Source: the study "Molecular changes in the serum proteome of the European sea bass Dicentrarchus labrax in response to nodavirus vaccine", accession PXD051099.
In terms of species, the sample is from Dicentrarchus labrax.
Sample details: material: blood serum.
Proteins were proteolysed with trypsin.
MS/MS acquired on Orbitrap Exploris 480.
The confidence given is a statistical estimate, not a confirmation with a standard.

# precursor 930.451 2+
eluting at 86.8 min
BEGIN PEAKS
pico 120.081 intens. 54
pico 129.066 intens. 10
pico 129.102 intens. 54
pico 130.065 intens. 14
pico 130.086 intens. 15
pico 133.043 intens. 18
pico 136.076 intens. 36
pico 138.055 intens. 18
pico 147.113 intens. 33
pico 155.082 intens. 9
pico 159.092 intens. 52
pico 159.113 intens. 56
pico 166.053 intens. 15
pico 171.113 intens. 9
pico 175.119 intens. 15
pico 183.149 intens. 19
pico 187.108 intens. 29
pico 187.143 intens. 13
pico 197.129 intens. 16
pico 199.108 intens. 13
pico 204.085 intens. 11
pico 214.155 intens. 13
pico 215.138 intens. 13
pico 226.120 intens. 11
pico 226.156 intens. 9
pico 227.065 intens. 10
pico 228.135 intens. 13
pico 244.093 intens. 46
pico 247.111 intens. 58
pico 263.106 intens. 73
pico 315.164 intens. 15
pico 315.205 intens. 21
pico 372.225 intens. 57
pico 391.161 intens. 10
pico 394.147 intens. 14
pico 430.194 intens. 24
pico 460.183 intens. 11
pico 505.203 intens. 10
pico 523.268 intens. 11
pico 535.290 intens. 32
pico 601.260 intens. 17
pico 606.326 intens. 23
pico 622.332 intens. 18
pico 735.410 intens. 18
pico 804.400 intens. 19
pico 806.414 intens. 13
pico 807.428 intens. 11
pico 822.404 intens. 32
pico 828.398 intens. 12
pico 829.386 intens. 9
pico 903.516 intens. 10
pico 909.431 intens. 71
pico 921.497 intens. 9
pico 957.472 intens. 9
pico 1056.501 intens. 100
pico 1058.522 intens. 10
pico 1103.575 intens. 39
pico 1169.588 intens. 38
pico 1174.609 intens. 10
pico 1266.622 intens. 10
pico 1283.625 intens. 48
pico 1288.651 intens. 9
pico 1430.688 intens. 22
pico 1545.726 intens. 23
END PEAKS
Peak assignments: 147.113: y1 +K, 315.205: y3 +PA, 372.225: y4 +G, 535.290: y5 +Y, 606.326: y6 +A, 822.404: y8 +SE, 909.431: y9 +S, 1056.501: y10 +F, 1169.588: y11 +L, 1283.625: y12 +N, 1430.688: y13 +F, 1545.726: y14 +D, 187.108: b2 +SV, 315.164: b3 +Q, 430.194: b4 +D, 804.400: b7 +FNL, 129.102: y1-H2O, 130.086: y1-NH3, 828.398: y15-H2O²⁺, 159.113: a2, 155.082: int GP, 226.120: int GPA, 228.135: int VQ, 244.093: int QD, 391.161: int QDF, 505.203: int QDFN, 120.081: imm. F, 136.076: imm. Y
ID: SVQDFNLFSSEAYGPAK
Probability correct: 0.90
Formula: C84H122N20O28 | Explained intensity: 59% | Backbone bonds with an ion: 13 of 16 | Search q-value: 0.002 | Neutral mass: 1858.887 Da